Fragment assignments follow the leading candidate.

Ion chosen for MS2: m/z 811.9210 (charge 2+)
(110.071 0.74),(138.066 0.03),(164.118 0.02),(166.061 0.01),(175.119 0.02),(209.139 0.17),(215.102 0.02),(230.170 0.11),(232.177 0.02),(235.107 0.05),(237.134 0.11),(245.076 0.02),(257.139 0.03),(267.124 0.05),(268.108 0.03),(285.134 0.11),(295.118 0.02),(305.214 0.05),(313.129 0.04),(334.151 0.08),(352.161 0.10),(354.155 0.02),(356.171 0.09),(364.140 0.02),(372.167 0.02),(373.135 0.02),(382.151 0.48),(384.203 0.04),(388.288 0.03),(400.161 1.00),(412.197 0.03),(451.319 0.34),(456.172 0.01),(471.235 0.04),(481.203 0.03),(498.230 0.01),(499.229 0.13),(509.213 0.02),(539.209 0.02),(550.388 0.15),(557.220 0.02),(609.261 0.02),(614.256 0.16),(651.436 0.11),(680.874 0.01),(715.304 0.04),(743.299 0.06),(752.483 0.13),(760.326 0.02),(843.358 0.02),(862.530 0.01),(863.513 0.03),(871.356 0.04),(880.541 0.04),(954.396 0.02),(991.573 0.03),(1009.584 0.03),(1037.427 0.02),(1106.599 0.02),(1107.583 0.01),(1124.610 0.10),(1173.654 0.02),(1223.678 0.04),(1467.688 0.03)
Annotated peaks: 110.071 -> immonium H, 209.139 -> int HV-28, 215.102 -> int VD, 235.107 -> a2, 237.134 -> int HV, 245.076 -> int DE, 257.139 -> int FH-28, 285.134 -> int FH, 305.214 -> intact tag, 352.161 -> int HVD, 372.167 -> a3, 373.135 -> int DEQ, 382.151 -> b3-18, 384.203 -> int FHV, 400.161 -> b3, 451.319 -> y1, 471.235 -> a4, 481.203 -> int HVDE, 499.229 -> b4, 550.388 -> y2, 614.256 -> b5, 651.436 -> y3, 680.874 -> y9^2, 715.304 -> a6, 743.299 -> b6, 752.483 -> y4, 843.358 -> a7, 862.530 -> y5-18, 863.513 -> y5-17, 871.356 -> b7, 880.541 -> y5, 954.396 -> b8-18, 991.573 -> y6-18, 1009.584 -> y6, 1106.599 -> y7-18, 1107.583 -> y7-17, 1124.610 -> y7, 1223.678 -> y8
Peptide: DFHVDEQTTVK[TMTpro]
Match probability: 99%
Elemental formula: C65[13C]7H112N16[15N]2O24 | Calculated monoisotopic mass: 1621.8272 Da | Precursor error: +0.1 ppm | Explained intensity: 85% | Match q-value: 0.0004 | From protein: Alpha-1-antiproteinase (SERPINA1, P34955) | Position in protein: 229-239 | Observed mass: 1621.827 Da | Order not shown by the fragments: D1-F2

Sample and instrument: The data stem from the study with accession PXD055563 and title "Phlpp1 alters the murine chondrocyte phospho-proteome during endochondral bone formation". Origin (species): Mus musculus. Conditions of this sample: material: chondrocytes; extract: total protein (unenriched); fraction: 06. Proteolysis: trypsin. The instrument in this experiment was Orbitrap Fusion Lumos.